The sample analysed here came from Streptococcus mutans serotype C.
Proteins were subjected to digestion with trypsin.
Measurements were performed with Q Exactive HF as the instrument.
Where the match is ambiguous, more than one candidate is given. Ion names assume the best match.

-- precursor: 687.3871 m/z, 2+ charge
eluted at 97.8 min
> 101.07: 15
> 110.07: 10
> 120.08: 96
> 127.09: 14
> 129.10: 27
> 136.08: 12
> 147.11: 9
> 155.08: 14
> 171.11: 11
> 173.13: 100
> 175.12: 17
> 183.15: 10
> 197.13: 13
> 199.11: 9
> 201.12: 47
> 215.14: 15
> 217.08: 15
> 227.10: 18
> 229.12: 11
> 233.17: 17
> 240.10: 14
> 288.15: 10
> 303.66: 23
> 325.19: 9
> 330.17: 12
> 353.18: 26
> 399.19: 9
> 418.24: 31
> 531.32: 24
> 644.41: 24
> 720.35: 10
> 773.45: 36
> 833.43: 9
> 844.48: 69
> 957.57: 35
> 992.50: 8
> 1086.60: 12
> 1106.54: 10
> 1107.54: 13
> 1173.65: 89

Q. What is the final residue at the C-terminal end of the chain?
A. Arginine, i.e. R.

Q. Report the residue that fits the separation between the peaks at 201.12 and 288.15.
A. Gap 87.03: serine (S), residue mass 87.03.

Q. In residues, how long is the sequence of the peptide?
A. Residues: 13.

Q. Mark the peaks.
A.
- y1 +R, 175.12
- y4 +GVS, 418.24
- y5 +L, 531.32
- y6 +I, 644.41
- y7 +E, 773.45
- y8 +A, 844.48
- y9 +L, 957.57
- y11 +SE, 1173.65
- b2 +TV, 201.12
- b3 +S, 288.15
- b4-H2O, 399.19
- a2, 173.13
- internal LG, 171.11
- internal SE, 217.08
- internal SEL, 330.17

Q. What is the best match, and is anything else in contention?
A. TVSELAEILGVSR
Est. probability: 99%